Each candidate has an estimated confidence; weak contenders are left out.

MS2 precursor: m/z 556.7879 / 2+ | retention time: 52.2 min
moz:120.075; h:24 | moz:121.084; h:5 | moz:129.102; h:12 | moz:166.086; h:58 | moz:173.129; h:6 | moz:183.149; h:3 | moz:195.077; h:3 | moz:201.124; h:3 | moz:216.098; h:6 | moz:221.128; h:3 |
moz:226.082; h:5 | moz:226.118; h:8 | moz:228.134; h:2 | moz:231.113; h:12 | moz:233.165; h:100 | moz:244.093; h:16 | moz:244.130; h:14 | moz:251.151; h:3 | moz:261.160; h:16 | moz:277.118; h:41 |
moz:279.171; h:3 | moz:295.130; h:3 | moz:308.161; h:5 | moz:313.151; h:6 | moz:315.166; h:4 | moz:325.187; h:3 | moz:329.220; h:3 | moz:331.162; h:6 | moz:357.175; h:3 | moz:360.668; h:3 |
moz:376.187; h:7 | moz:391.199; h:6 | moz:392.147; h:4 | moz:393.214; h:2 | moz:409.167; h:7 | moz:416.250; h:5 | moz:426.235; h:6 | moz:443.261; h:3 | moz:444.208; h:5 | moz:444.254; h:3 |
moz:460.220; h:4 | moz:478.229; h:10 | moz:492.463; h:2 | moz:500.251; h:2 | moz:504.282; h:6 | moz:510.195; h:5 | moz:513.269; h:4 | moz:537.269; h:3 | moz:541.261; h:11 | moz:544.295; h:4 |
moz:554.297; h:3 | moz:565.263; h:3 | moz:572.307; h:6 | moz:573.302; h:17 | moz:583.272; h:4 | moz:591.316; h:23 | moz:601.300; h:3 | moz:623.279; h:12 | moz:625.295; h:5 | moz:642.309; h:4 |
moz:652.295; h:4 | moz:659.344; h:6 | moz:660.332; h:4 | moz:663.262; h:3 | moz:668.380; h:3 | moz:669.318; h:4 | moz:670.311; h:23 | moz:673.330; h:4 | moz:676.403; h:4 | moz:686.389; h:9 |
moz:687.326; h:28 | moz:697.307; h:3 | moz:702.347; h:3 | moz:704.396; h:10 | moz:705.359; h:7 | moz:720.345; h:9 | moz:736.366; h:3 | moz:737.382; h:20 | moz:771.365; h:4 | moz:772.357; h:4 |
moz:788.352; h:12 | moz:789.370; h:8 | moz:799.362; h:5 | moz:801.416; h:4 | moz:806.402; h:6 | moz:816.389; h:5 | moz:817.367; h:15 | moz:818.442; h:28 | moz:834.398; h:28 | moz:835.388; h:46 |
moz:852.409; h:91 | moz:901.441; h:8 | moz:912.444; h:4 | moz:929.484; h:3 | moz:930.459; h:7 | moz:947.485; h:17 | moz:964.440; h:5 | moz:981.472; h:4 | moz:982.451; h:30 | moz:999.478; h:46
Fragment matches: 166.086 is y_1, 173.129 is int. SI-CO, 201.124 is int. SI, 216.098 is int. NE-CO, 226.082 is int. NE-H2O, 228.134 is int. IN, 233.165 is a_2, 244.093 is int. NE, 244.130 is b_4-NH3 2+, 261.160 is b_2, 277.118 is y_2-H2O, 295.130 is y_2, 313.151 is int. DKS-H2O, 315.166 is int. SIN, 329.220 is int. KSI, 331.162 is int. DKS, 357.175 is int. INE, 376.187 is b_3, 391.199 is int. FDK, 392.147 is y_3-NH3, 409.167 is y_3, 443.261 is int. KSIN, 444.208 is int. SINE, 478.229 is int. FDKS, 504.282 is b_4, 573.302 is b_5-H2O, 591.316 is b_5, 676.403 is a_6, 686.389 is b_6-H2O, 704.396 is b_6, 737.382 is y_6, 801.416 is b_7-NH3, 818.442 is b_7, 834.398 is y_7-H2O, 835.388 is y_7-NH3, 852.409 is y_7, 930.459 is b_8-NH3, 947.485 is b_8, 981.472 is y_8-H2O, 982.451 is y_8-NH3, 999.478 is y_8
Plausible peptides:
* LFDKSINEF | 99%
PTMs: none
Chemical formula: C52H77N11O16
Theoretical neutral mass: 1111.5550 Da
Explained intensity: 67%
Protein: Kinetochore protein Spc25 (SPC25, Q9HBM1)
Protein's organism: Homo sapiens
Measured neutral mass: 1111.561 Da

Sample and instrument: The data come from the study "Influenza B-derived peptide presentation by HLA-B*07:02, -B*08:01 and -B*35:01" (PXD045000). This sample is of Homo sapiens origin. Sample details: strain: C1R.B*35:01; material: B-lymphoblastoid cells; genotype: transfected with HLA-B*35:01; treatment: uninfected; extract: HLA class I peptides immunopurified with W6/32 antibody; fraction: pool 2. A protease was not used on the sample before the peptides were measured. MS/MS acquired on Q Exactive.